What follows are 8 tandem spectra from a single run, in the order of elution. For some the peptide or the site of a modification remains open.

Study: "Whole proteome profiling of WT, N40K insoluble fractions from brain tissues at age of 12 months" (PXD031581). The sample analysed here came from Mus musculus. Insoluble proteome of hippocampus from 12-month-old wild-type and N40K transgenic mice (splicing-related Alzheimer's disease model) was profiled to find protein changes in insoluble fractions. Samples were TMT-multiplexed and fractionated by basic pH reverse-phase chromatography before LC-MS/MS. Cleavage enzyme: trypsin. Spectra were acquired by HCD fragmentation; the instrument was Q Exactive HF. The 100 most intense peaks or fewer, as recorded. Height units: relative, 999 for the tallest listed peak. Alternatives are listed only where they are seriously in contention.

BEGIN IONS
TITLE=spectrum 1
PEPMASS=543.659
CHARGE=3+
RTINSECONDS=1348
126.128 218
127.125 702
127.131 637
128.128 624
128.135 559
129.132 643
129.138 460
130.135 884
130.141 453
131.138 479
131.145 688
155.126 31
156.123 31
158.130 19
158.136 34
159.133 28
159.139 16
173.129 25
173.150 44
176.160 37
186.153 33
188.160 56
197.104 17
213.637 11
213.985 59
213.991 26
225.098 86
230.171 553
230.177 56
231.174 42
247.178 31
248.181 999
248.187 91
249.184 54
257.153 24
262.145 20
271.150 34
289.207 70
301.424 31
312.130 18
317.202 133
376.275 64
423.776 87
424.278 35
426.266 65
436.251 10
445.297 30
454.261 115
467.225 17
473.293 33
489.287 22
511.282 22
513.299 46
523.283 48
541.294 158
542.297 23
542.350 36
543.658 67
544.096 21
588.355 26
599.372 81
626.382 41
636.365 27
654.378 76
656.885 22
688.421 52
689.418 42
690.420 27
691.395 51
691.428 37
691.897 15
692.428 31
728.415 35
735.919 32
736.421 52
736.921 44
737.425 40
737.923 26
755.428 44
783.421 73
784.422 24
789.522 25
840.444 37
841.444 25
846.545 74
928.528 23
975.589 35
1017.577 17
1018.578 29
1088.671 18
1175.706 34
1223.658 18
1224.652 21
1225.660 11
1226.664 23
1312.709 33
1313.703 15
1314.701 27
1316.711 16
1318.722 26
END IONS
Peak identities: 489.287 -> y4, 846.545 -> y5 +K[TMT6plex], 423.776 -> y5^2, 975.589 -> y6 +E, 1088.671 -> y7 +L, 1175.706 -> y8 +S, 588.355 -> y8^2, 656.885 -> y9^2 +H, 317.202 -> b1 +[TMT6plex]-S, 454.261 -> b2 +H, 541.294 -> b3 +S, 271.150 -> b3^2, 654.378 -> b4 +L, 783.421 -> b5 +E, 436.251 -> b2-18, 523.283 -> b3-18, 262.145 -> b3-18^2, 636.365 -> b4-18, 289.207 -> a1, 426.266 -> a2, 513.299 -> a3, 626.382 -> a4, 755.428 -> a5, 543.658 -> precursor^3, 467.225 -> internal HSLE, 230.171 -> cleaved tag, 126.128 -> tag reporter, 127.125 -> tag reporter, 127.131 -> tag reporter, 128.128 -> tag reporter, 128.135 -> tag reporter, 129.132 -> tag reporter, 129.138 -> tag reporter, 130.135 -> tag reporter, 130.141 -> tag reporter, 131.138 -> tag reporter, 131.145 -> tag reporter, 231.174 -> cleaved tag iso1, 424.278 -> y5^2 iso1, 542.297 -> b3 iso1, 784.422 -> b5 iso1
Candidate: [TMT6plex]-SHSLEK[TMT6plex]GTRR
Est. probability: 50%
Competing matches: [TMT6plex]-SSHLEK[TMT6plex]GTRR, 20%
These differ by one swap of neighbours.

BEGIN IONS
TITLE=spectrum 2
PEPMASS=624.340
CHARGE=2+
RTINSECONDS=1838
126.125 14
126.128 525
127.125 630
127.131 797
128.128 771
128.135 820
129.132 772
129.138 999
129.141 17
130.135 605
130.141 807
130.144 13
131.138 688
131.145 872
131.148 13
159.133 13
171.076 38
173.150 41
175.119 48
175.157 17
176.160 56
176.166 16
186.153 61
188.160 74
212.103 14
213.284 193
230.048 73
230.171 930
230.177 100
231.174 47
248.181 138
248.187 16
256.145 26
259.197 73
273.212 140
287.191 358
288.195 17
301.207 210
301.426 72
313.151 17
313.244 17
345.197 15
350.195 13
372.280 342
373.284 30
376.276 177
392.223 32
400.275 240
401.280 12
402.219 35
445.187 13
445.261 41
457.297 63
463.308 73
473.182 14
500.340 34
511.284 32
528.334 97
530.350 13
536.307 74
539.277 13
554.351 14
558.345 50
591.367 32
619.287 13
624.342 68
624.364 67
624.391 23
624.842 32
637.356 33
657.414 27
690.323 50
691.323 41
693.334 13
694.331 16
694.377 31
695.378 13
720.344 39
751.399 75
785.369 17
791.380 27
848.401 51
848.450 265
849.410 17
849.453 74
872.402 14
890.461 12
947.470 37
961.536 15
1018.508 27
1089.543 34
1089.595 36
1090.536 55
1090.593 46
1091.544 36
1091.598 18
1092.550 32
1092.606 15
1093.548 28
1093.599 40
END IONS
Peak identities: 376.276 -> y1 +K[TMT6plex], 287.191 -> b1 +[TMT6plex]-G, 400.275 -> b2 +I, 457.297 -> b3 +G, 558.345 -> b4 +T, 872.402 -> b6 +AY[Phospho], 259.197 -> a1, 372.280 -> a2, 530.350 -> a4, 624.342 -> precursor^2, 230.171 -> cleaved tag, 126.125 -> tag reporter, 126.128 -> tag reporter, 127.125 -> tag reporter, 127.131 -> tag reporter, 128.128 -> tag reporter, 128.135 -> tag reporter, 129.132 -> tag reporter, 129.138 -> tag reporter, 129.141 -> tag reporter, 130.135 -> tag reporter, 130.141 -> tag reporter, 130.144 -> tag reporter, 131.138 -> tag reporter, 131.145 -> tag reporter, 131.148 -> tag reporter, 231.174 -> cleaved tag iso1, 288.195 -> b1 iso1, 373.284 -> a2 iso1, 401.280 -> b2 iso1, 624.842 -> precursor^2 iso1
Candidate: [TMT6plex]-GIGTAY[Phospho]K[TMT6plex]
Est. probability: 90%
Competing matches: none
Calculated monoisotopic mass: 1246.6728 Da | Species: Mus musculus | Order taken from the database: A5-Y6

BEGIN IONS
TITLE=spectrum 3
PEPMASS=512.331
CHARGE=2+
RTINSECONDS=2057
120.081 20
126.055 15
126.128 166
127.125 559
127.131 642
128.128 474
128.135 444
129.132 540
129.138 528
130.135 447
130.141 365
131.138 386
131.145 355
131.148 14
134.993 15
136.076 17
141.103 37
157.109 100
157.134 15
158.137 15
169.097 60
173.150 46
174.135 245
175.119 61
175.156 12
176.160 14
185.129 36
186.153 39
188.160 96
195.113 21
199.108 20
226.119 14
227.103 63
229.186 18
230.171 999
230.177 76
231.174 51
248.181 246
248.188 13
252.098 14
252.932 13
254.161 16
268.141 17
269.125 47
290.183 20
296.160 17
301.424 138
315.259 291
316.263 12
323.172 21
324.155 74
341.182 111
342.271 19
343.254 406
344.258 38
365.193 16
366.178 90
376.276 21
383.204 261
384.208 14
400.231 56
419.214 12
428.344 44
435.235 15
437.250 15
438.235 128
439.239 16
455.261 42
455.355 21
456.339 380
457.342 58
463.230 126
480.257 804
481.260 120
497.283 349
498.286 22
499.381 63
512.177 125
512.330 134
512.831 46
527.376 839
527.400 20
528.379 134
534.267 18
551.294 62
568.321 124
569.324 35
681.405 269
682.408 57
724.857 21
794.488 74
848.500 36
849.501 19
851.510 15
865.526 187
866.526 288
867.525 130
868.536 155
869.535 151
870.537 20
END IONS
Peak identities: nothing assigned
Candidate: unidentified

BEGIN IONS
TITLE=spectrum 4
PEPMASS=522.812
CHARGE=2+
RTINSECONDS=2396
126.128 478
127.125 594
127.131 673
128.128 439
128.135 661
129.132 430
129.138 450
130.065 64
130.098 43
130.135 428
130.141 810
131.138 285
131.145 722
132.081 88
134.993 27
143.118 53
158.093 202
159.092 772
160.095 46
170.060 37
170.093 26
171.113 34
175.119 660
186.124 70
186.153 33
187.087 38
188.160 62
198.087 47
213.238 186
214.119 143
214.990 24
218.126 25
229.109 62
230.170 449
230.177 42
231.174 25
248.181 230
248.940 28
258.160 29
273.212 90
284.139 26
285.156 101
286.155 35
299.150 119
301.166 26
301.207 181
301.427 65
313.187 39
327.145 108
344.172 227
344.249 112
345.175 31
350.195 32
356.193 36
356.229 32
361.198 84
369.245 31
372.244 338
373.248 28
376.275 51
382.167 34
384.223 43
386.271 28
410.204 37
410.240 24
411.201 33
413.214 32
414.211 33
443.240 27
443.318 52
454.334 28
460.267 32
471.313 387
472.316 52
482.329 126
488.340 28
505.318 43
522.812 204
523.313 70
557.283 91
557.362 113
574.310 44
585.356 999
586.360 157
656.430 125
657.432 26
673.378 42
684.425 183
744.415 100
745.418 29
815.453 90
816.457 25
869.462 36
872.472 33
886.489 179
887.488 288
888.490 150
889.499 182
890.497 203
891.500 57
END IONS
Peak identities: 175.119 -> y1 +R, 361.198 -> y2 +W, 460.267 -> y3 +V, 574.310 -> y4 +N, 673.378 -> y5 +V, 744.415 -> y6 +A, 301.207 -> b1 +[TMT6plex]-A, 372.244 -> b2 +A, 471.313 -> b3 +V, 585.356 -> b4 +N, 684.425 -> b5 +V, 158.093 -> y1-17, 344.172 -> y2-17, 443.240 -> y3-17, 557.283 -> y4-17, 273.212 -> a1, 344.249 -> a2, 443.318 -> a3, 557.362 -> a4, 656.430 -> a5, 522.812 -> precursor^2, 143.118 -> internal AV-28, 171.113 -> internal AV, 186.124 -> internal VN-28, 214.119 -> internal VN, 258.160 -> internal VW-28, 285.156 -> internal AVN, 286.155 -> internal VW, 313.187 -> internal VNV, 384.223 -> internal AVNV, 159.092 -> imm. W, 230.170 -> cleaved tag, 126.128 -> tag reporter, 127.125 -> tag reporter, 127.131 -> tag reporter, 128.128 -> tag reporter, 128.135 -> tag reporter, 129.132 -> tag reporter, 129.138 -> tag reporter, 130.135 -> tag reporter, 130.141 -> tag reporter, 131.138 -> tag reporter, 131.145 -> tag reporter, 160.095 -> imm. W iso1, 231.174 -> cleaved tag iso1, 345.175 -> y2-17 iso1, 373.248 -> b2 iso1, 472.316 -> b3 iso1, 523.313 -> precursor^2 iso1, 586.360 -> b4 iso1, 657.432 -> a5 iso1, 745.418 -> y6 iso1
Candidate: [TMT6plex]-AAVNVWR
Est. probability: 99%
Competing matches: none
Calculated monoisotopic mass: 1043.6079 Da | Species: Mus musculus | Order taken from the database: none

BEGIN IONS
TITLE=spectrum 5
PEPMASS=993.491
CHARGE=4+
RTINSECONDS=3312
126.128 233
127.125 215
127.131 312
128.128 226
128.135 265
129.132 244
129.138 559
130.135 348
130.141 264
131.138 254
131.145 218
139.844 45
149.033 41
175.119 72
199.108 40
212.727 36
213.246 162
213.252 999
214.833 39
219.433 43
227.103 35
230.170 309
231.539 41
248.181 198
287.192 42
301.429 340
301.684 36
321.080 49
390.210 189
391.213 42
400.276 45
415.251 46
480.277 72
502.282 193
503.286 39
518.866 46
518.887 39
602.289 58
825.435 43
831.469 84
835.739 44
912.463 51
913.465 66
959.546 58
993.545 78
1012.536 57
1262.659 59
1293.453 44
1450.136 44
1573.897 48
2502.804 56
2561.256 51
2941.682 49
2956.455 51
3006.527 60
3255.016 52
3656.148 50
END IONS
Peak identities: 175.119 -> y1 +R, 390.210 -> y3 +QS, 602.289 -> y5 +PD, 959.546 -> y6 +K[TMT6plex], 480.277 -> y6^2, 287.192 -> b1 +[TMT6plex]-G, 415.251 -> b2 +Q, 502.282 -> b3 +S, 825.435 -> b6 +PPE, 912.463 -> b7 +S, 230.170 -> cleaved tag, 126.128 -> tag reporter, 127.125 -> tag reporter, 127.131 -> tag reporter, 128.128 -> tag reporter, 128.135 -> tag reporter, 129.132 -> tag reporter, 129.138 -> tag reporter, 130.135 -> tag reporter, 130.141 -> tag reporter, 131.138 -> tag reporter, 131.145 -> tag reporter, 391.213 -> y3 iso1, 503.286 -> b3 iso1, 913.465 -> b7 iso1
Candidate: [TMT6plex]-GQSPPESVVPEESSDVREGC[Carbamidomethyl]LEAPQDK[TMT6plex]PDQSR via the M+3 peak
Est. probability: 80%
Competing matches: [TMT6plex]-GQSPPESVVPEESSDVREGC[Carbamidomethyl]LEAPQ[Deamidated]DK[TMT6plex]PDQSR via the M+2 peak, 10%
Either deamidation, or the instrument picked a heavier isotope.
Species: Mus musculus

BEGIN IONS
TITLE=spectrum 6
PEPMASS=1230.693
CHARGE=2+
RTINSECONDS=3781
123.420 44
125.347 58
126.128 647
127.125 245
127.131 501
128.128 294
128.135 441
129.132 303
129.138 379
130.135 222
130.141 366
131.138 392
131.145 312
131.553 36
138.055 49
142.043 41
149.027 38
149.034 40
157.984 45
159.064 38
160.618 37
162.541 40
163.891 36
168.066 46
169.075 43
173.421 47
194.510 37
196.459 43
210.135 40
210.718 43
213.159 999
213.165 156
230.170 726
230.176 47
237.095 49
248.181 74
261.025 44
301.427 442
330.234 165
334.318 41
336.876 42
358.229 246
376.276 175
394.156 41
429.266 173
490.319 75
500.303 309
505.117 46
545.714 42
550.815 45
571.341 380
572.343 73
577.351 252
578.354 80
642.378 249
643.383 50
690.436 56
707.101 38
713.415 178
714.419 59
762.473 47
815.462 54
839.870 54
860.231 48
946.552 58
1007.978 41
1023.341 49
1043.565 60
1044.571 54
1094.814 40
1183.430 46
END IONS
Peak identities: 376.276 -> y1 +K[TMT6plex], 490.319 -> y2 +N, 577.351 -> y3 +S, 690.436 -> y4 +I, 946.552 -> y7 +NAA, 358.229 -> b1 +[TMT6plex]-Q, 429.266 -> b2 +A, 500.303 -> b3 +A, 571.341 -> b4 +A, 642.378 -> b5 +A, 713.415 -> b6 +A, 1043.565 -> b9 +TQT, 330.234 -> a1, 230.170 -> cleaved tag, 126.128 -> tag reporter, 127.125 -> tag reporter, 127.131 -> tag reporter, 128.128 -> tag reporter, 128.135 -> tag reporter, 129.132 -> tag reporter, 129.138 -> tag reporter, 130.135 -> tag reporter, 130.141 -> tag reporter, 131.138 -> tag reporter, 131.145 -> tag reporter, 572.343 -> b4 iso1, 578.354 -> y3 iso1, 643.383 -> b5 iso1, 714.419 -> b6 iso1, 1044.571 -> b9 iso1
Candidate: [TMT6plex]-QAAAAATQTIAASQNAAISNK[TMT6plex] via the M+1 peak
Est. probability: 98%
Competing matches: none
Calculated monoisotopic mass: 2458.3545 Da | Species: Mus musculus | Order taken from the database: T7-T9, I10-Q14, N15-A17

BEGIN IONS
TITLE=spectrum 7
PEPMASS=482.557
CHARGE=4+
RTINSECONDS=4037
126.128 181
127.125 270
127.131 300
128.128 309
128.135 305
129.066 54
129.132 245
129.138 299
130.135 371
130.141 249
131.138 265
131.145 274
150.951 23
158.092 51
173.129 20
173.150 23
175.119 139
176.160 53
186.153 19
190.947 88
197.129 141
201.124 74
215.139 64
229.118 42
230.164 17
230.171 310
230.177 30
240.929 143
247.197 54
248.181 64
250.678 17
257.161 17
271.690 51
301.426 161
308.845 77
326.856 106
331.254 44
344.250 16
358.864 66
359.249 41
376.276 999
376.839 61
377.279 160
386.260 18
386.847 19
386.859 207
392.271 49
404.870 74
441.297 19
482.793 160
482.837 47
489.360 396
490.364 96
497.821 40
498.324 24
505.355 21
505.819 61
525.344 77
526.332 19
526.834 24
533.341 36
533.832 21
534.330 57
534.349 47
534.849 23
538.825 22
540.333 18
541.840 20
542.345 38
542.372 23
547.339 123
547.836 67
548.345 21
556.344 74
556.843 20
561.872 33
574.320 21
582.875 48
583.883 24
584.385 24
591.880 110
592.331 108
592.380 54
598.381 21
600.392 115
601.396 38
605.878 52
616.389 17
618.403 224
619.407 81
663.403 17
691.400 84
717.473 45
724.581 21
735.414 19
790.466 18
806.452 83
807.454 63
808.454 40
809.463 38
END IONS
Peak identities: 376.276 -> y1 +K[TMT6plex], 489.360 -> y2 +I, 618.403 -> y3 +E, 717.473 -> y4 +V, 542.372 -> b2 +[TMT6plex]-RR, 271.690 -> b2^2, 441.297 -> b5^2 +P[Oxidation]IL, 505.819 -> b6^2 +E, 556.344 -> b7^2 +T, 605.878 -> b8^2 +V, 359.249 -> y1-17, 600.392 -> y3-18, 525.344 -> b2-17, 547.339 -> b7-18^2, 230.171 -> cleaved tag, 126.128 -> tag reporter, 127.125 -> tag reporter, 127.131 -> tag reporter, 128.128 -> tag reporter, 128.135 -> tag reporter, 129.132 -> tag reporter, 129.138 -> tag reporter, 130.135 -> tag reporter, 130.141 -> tag reporter, 131.138 -> tag reporter, 131.145 -> tag reporter, 377.279 -> y1 iso1, 490.364 -> y2 iso1, 547.836 -> b7-18^2 iso1, 556.843 -> b7^2 iso1, 601.396 -> y3-18 iso1, 619.407 -> y3 iso1
Candidate: [TMT6plex]-RRP[Oxidation]ILETVVEIK[TMT6plex]
Est. probability: 55%
Competing matches: none

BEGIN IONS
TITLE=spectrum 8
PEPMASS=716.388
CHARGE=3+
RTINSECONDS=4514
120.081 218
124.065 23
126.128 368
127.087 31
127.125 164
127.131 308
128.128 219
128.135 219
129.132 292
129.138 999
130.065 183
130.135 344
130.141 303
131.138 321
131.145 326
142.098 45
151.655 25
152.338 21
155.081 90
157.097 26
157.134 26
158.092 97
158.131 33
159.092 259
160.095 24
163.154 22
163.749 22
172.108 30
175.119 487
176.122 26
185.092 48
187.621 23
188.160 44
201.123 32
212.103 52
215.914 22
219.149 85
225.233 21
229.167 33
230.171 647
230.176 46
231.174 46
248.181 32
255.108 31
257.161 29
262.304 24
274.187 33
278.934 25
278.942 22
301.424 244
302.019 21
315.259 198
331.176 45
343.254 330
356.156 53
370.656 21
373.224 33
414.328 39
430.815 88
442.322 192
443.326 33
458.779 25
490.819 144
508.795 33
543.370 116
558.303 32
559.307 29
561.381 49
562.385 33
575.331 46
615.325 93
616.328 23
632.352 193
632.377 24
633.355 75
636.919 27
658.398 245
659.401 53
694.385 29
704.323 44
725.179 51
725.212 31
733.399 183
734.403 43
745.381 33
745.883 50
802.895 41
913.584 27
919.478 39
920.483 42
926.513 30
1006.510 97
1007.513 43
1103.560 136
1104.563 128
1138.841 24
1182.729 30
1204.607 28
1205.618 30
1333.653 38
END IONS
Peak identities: 175.119 -> y1 +R, 274.187 -> y2 +V, 575.331 -> y5 +PGF, 632.352 -> y6 +G, 733.399 -> y7 +T, 919.478 -> y8 +W, 1006.510 -> y9 +S, 1103.560 -> y10 +P, 1204.607 -> y11 +T, 1333.653 -> y12 +E, 745.381 -> y13^2 +R, 802.895 -> y14^2 +N[Deamidated], 343.254 -> b1 +[TMT6plex]-L, 442.322 -> b2 +V, 543.370 -> b3 +T, 658.398 -> b4 +N[Deamidated], 158.092 -> y1-17, 257.161 -> y2-17, 558.303 -> y5-17, 615.325 -> y6-17, 926.513 -> b6-17, 315.259 -> a1, 414.328 -> a2, 127.087 -> internal GP-28, 155.081 -> internal GP, 157.097 -> internal PS-28, 185.092 -> internal PS, 201.123 -> internal VT, 212.103 -> internal GPG, 120.081 -> imm. F, 159.092 -> imm. W, 230.171 -> cleaved tag, 126.128 -> tag reporter, 127.125 -> tag reporter, 127.131 -> tag reporter, 128.128 -> tag reporter, 128.135 -> tag reporter, 129.132 -> tag reporter, 129.138 -> tag reporter, 130.135 -> tag reporter, 130.141 -> tag reporter, 131.138 -> tag reporter, 131.145 -> tag reporter, 160.095 -> imm. W iso1, 176.122 -> y1 iso1, 231.174 -> cleaved tag iso1, 443.326 -> b2 iso1, 616.328 -> y6-17 iso1, 633.355 -> y6 iso1, 659.401 -> b4 iso1, 734.403 -> y7 iso1, 745.883 -> y13^2 iso1, 920.483 -> y8 iso1, 1007.513 -> y9 iso1, 1104.563 -> y10 iso1, 1205.618 -> y11 iso1
Candidate: [TMT6plex]-LVTN[Deamidated]RETPSWTGPGFVR
Est. probability: 90%
Competing matches: none
Calculated monoisotopic mass: 2146.1374 Da | Species: Mus musculus | Order taken from the database: P13-F15